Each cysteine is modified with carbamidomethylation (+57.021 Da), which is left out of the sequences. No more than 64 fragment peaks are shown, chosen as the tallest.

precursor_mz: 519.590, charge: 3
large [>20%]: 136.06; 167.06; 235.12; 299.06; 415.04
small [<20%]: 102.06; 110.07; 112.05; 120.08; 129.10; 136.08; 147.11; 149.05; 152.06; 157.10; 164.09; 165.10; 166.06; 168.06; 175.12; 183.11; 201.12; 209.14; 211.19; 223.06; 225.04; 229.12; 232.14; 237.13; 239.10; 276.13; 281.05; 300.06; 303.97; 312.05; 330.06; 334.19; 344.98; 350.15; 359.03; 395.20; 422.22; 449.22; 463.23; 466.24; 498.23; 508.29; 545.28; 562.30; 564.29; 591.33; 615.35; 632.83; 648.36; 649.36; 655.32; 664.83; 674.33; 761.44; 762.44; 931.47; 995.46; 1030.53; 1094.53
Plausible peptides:
#1 IDPHVPNEM[+15.9949]LYGR [99%]
PTMs: oxidation on M9
Theoretical neutral mass: 1555.7453 Da
Cleavages seen: 8 of 12
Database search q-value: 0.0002
Observed mass: 1555.748 Da
Order not shown by the fragments: I1-D2, P3-H4, P6-E8
Explained peaks: E immonium = 102.06, H immonium = 110.07, Y immonium = 136.08, y1 = 175.12, a2 = 201.12, b2 = 229.12, y2 = 232.14, int. PHV = 334.19, int. DPH = 350.15, y3 = 395.20, int. DPHV = 449.22, b4 = 463.23, y8-CH4SO 2+ = 466.24, y8 2+ = 498.23, y4 = 508.29, int. PHVPN = 545.28, b5 = 562.30, y5-CH4SO = 591.33, y11-CH4SO 2+ = 632.83, y5 = 655.32, y11 2+ = 664.83, int. PHVPNE = 674.33, y8-CH4SO = 931.47, y8 = 995.46, y9-CH4SO = 1030.53, y9 = 1094.53

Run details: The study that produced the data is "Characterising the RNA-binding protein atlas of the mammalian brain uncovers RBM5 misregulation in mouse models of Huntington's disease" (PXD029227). The origin of the sample is Mus musculus. Conditions of this sample: material: brain hemisphere dissociated cells; genotype: wild type (R6/2 littermate); treatment: UV cross-linked (254 nm); extract: oligo(dT) pull-down of RNA-bound peptides; method: Q Exactive HF, C18 nanoLC, DDA. The proteins underwent trypsin digestion. Fragmentation method: HCD.